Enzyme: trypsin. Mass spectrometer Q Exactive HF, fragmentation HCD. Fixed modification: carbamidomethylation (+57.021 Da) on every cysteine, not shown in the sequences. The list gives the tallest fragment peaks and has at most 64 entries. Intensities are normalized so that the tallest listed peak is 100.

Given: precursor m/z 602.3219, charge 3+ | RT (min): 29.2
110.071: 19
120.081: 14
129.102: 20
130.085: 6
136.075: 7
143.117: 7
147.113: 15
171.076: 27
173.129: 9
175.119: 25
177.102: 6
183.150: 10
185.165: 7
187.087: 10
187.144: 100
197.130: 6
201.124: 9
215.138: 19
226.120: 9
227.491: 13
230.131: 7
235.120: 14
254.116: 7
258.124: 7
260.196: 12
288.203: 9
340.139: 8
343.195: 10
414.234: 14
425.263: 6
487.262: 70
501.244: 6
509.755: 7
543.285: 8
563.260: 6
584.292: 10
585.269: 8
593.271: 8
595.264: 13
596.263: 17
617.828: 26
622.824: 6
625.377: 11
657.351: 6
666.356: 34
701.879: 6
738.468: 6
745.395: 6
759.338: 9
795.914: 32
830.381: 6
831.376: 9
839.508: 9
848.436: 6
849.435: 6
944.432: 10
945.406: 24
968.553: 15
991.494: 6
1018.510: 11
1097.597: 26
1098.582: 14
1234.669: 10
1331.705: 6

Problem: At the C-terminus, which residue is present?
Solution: Arginine, written R.

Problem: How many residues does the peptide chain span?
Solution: 16 residues in total.

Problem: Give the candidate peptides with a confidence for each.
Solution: TLTSAPHEETLSLHIR
Match confidence: 99%

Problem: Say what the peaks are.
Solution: 175.119 y1 | 288.203 y2 | 425.263 y3 | 625.377 y5 | 738.468 y6 | 839.508 y7 | 968.553 y8 | 1097.597 y9 | 1234.669 y10 | 617.828 y10 2+ | 1331.705 y11 | 666.356 y11 2+ | 701.879 y12 2+ | 745.395 y13 2+ | 795.914 y14 2+ | 215.138 b2 | 657.351 y11-H2O 2+ | 197.130 b2-H2O | 187.144 a2 | 173.129 int LS-CO | 201.124 int LS | 235.120 int PH | 110.071 H immonium

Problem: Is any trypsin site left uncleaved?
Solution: There are none.

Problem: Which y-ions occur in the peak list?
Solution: y1, y2, y3, y5, y6, y7, y8, y9, y10, y11, y12, y13 and y14.

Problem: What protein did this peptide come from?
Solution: NAD(P)H oxidase (H2O2-forming) (DUOX1, E1BMK1), residues 1324 to 1339 (shared; other genes: 1).

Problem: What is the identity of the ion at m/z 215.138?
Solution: At m/z 215.138 the ion is b2, which denotes the first 2 residues (TL), charge 1+.